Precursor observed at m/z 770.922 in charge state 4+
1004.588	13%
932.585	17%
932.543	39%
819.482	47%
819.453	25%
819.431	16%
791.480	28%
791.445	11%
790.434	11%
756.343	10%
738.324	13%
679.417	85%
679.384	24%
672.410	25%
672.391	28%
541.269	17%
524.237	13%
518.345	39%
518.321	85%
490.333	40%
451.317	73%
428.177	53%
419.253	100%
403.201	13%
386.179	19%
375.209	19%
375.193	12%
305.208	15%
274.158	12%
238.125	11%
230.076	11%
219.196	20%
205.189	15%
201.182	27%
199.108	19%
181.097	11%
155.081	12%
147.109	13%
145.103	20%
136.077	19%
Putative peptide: [iTRAQ8plex]-NVPGFLPTNDLSQPTGFLAQPMK[iTRAQ8plex]
Confidence: 0.90
PTMs: an iTRAQ 8-plex tag on the N-terminus and an iTRAQ 8-plex tag on K23 | Chemical formula: C126[13C]14H222N34[15N]2O39S | Theoretical neutral mass: 3079.6626 Da | Organism: Felis catus | Neutral mass: 3079.659 Da | Order not fixed by the main ion series: P3-G4, P7-Q20, P21-M22
Assigned peaks: 451.32 = y1, 679.42 = y3, 419.25 = b1, 518.32 = b2, 672.39 = b4, 819.45 = b5, 932.54 = b6, 790.43 = y4-NH3, 490.33 = a2, 155.08 = internal-PG, 181.10 = internal-PT-H2O, 199.11 = internal-PT, 230.08 = internal-ND, 428.18 = internal-PTND, 791.45 = y4-NH3 M+1

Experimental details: The sample derives from Felis catus. Sample conditions: time: 7 days post-infection. Protein digestion was performed with trypsin. Recorded on TripleTOF 5600.